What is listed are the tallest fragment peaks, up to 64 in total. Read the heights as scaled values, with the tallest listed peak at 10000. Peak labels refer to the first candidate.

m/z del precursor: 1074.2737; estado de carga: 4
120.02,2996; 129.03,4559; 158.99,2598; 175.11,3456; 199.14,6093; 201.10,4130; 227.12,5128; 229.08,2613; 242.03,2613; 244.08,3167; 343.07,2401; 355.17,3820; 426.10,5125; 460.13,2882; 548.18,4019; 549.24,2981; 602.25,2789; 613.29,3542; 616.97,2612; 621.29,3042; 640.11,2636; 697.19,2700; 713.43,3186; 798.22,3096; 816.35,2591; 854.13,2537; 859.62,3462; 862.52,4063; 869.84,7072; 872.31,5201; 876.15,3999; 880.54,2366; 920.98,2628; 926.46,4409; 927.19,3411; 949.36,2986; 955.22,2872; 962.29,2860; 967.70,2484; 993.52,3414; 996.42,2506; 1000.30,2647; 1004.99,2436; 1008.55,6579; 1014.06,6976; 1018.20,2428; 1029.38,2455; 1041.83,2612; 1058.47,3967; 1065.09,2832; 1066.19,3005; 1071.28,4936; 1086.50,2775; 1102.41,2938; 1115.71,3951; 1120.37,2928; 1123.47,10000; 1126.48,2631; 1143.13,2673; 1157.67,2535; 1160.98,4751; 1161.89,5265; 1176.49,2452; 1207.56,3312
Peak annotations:
175.11	y1 +R
548.18	y4 +PLY
862.52	y6 +WK
949.36	y7 +S
926.46	y15^2+
1000.30	y16^2+ +F
1160.98	y28^3+
227.12	b2 +IL
355.17	b3 +Q
426.10	b4 +A
199.14	a2
697.19	b6-H2O or y11^2+
120.02	imm(F)
158.99	imm(W)
Interpretation: ILQAC[+57.0215]EVNPVDEHQLQYEEFNPFTIC[+57.0215]GISWKPLYR
Certainty: probable
Mods: carbamidomethylation on C5 and carbamidomethylation on C26
Elemental formula: C195H289N49O57S2
Theoretical neutral mass: 4293.0663 Da
Precursor mass error: -0.1 ppm
Protein's organism: Drosophila melanogaster
Residues whose order the peaks leave open: C5-V7, N8-E19, N21-I28, W30-K31, P32-Y34

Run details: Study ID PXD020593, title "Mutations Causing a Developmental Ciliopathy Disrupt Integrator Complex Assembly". Species in the dataset: Drosophila melanogaster and Homo sapiens. The sample: strain: S2. Digest: trypsin. Measurements were performed with Orbitrap Fusion as the instrument. Expect fragment mass errors of up to 0.5 m/z.